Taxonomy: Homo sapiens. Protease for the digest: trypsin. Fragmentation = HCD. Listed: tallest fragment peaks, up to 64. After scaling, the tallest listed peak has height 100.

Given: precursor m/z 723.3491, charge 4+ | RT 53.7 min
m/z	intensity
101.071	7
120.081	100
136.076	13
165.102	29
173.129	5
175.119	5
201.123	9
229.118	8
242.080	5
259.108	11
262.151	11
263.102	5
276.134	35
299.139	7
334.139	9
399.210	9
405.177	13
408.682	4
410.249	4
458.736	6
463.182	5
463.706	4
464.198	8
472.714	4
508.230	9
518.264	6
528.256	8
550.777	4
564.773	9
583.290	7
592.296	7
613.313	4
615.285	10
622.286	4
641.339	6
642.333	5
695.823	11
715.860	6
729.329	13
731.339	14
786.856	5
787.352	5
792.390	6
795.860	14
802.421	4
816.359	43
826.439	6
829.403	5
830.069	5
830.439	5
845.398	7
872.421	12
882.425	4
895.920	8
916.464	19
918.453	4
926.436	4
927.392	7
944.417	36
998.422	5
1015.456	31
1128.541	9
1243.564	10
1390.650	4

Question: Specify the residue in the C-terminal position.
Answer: R, arginine.

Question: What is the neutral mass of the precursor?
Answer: In daltons, 2889.367, from (m/z − 1.00728) × 4.

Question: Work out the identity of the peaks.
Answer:
  175.119 y1 +R
  262.151 y2 +S
  399.210 y3 +H
  528.256 y4 +E
  615.285 y5 +S
  729.329 y6 +N
  816.359 y7 +S
  408.682 y7++
  944.417 y8 +Q
  472.714 y8++
  1015.456 y9 +A
  508.230 y9++
  1128.541 y10 +L
  564.773 y10++
  1243.564 y11 +D
  622.286 y11++
  695.823 y12++ +F
  731.339 y13++ +A
  795.860 y14++ +E
  845.398 y15++ +V
  895.920 y16++ +T
  829.403 y22+++
  872.421 y23+++ +E
  276.134 b2 +FQ
  405.177 b3 +E
  518.264 b4 +L
  802.421 b6 +QR
  916.464 b7 +N
  458.736 b7++
  550.777 b9++ +PS
  299.139 y5-H2O++
  927.392 y8-NH3
  463.706 y8-H2O++
  464.198 y8-NH3++
  998.422 y9-NH3
  786.856 y14-H2O++
  787.352 y14-NH3++
  259.108 b2-NH3
  592.296 b10-H2O++
  173.129 int TV-CO
  201.123 int TV
  229.118 int VE
  263.102 int FD
  334.139 int AFD
  463.182 int EAFD
  101.071 Imm-Q
  120.081 Imm-F

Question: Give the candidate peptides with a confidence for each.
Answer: FQELQRNPSTVEAFDLAQSNSEHSR
Confidence in the match: firm, 99%

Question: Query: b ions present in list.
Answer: b2, b3, b4, b6, b7 and b9.

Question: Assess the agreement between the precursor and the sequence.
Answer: Theoretical m/z = 723.3483, thus error = +1.1 ppm.